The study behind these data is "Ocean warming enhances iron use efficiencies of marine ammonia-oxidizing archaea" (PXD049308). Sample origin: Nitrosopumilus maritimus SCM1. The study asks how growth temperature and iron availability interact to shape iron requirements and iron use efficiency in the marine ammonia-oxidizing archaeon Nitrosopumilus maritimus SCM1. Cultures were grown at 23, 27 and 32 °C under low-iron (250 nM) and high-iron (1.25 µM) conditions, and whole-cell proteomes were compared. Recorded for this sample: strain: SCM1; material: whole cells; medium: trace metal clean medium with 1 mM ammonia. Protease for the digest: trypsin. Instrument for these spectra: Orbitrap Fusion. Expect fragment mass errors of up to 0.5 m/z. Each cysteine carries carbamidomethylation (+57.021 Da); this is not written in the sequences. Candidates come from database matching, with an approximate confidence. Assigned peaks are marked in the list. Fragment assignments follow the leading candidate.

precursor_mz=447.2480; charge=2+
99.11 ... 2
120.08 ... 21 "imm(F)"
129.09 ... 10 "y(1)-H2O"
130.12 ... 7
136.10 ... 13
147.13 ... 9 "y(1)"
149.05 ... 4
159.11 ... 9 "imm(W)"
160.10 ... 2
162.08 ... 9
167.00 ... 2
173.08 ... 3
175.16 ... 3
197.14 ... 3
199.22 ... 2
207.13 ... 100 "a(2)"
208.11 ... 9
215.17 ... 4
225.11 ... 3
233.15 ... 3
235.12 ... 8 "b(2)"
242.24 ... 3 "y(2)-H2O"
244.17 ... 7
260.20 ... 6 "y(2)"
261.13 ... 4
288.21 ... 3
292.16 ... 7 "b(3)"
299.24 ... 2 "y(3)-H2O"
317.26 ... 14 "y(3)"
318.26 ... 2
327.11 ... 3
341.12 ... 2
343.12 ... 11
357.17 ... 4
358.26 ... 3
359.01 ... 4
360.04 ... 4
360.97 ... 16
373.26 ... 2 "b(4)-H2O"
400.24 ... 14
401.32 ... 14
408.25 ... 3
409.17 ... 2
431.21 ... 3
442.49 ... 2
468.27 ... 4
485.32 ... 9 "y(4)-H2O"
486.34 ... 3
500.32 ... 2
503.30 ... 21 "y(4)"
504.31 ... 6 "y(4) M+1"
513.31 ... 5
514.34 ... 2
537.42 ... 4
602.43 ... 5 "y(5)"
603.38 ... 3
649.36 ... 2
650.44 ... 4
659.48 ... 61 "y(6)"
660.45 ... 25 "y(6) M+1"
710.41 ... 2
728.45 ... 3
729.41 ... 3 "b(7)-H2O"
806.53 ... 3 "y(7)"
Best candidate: SFGVWGLK (99%)
Modifications: none
Theoretical neutral mass: 892.4807 Da
Error: +0.8 ppm
Matched intensity: 61%
Cleavages seen: 7 of 7
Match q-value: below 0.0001
Protein's organism: Nitrosopumilus maritimus
Precursor neutral mass: 892.481 Da